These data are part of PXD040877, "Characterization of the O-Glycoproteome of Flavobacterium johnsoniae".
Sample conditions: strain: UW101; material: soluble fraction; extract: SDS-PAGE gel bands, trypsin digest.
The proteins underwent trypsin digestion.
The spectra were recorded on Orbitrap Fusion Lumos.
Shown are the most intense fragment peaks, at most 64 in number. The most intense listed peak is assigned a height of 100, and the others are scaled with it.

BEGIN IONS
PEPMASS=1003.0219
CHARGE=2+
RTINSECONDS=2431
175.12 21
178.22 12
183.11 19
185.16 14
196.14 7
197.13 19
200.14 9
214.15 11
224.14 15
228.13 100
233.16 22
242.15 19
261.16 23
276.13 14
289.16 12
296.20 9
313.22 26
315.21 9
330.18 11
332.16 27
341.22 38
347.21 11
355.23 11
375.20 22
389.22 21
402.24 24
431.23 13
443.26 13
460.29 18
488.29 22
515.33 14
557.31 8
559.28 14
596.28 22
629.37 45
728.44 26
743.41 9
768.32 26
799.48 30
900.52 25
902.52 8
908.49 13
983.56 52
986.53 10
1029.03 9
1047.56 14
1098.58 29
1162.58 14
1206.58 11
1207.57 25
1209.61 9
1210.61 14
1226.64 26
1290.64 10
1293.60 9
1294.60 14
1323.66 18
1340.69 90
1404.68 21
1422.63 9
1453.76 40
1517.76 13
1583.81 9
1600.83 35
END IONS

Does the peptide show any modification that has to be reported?
Yes; oxidation on M10.

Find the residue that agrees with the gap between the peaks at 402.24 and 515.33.
The interval measures 113.09 and matches leucine or isoleucine (L/I), residue mass 113.08.

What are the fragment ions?
228.13  b3
1340.69  y12-CH4SO
983.56  y9-CH4SO
629.37  y5
1453.76  y13-CH4SO
341.22  b4
1600.83  y14-CH4SO
799.48  y7
1098.58  y10-CH4SO
313.22  a4
728.44  y6
1226.64  y11-CH4SO
900.52  y8
402.24  y3
375.20  int. FIN
488.29  b5
1404.68  y12
175.12  y1
460.29  a5
515.33  y4
1162.58  y10
1047.56  y9
1517.76  y13
289.16  y2
1206.58  b11
1290.64  y11
200.14  a3

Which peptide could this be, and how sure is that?
GAVIFINQDM(+15.99)TAVNLLNR
Certainty: almost certain

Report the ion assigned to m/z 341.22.
The signal at m/z 341.22 is annotated b4: the first 4 residues (GAVI), charge 1+.